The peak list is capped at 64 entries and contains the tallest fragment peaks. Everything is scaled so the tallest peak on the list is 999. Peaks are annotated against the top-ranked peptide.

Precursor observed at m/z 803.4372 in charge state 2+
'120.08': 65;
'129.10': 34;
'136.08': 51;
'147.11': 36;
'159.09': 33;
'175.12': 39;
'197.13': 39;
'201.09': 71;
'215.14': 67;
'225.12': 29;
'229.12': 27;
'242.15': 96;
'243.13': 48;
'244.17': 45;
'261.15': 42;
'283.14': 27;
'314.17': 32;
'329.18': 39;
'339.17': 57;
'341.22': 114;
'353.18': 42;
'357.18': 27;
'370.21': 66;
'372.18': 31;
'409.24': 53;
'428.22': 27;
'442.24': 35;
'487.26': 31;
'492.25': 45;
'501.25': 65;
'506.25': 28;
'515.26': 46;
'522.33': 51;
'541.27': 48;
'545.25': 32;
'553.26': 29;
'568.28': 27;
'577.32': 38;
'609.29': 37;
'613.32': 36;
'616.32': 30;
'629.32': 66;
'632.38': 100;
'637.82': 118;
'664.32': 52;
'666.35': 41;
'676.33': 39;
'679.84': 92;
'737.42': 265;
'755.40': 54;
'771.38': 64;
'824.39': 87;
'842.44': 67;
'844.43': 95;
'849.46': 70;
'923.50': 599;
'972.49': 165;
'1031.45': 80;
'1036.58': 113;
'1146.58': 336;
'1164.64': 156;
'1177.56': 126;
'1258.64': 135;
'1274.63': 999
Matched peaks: y1-H2O at 129.10, imm Y at 136.08, y1 at 147.11, imm W at 159.09, b2 at 201.09, b3 at 314.17, internal-SQL at 329.18, internal-LQQ at 370.21, y3 at 409.24, b4 at 442.24, internal-SQLY at 492.25, y4 at 522.33, b5-NH3 at 553.26, b6-NH3 at 666.35, y6 at 737.42, y7 at 923.50, y8 at 1036.58, y9 at 1164.64
Suggested sequence: AELQQLWSQLYVK (high)
Mods: none | Monoisotopic mass: 1604.8562 Da | Matched intensity: 31% | Bond coverage: 9 of 12 | Neutral mass: 1604.860 Da

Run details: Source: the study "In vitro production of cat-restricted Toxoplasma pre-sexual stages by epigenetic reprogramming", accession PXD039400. Species listed for the study: Homo sapiens and Toxoplasma gondii RH. Conditions of this sample: strain: RH AP2XII-1 mAID / AP2XI-2 mAID; material: infected human foreskin fibroblast cells; genotype: AP2XII-1 and AP2XI-2 conditional double knockdown (auxin-inducible degron); treatment: indole-3-acetic acid (AP2 depletion); time: 48 h; medium: DMEM with 10% fetal bovine serum. Digested with trypsin. Instrument: Q Exactive HF.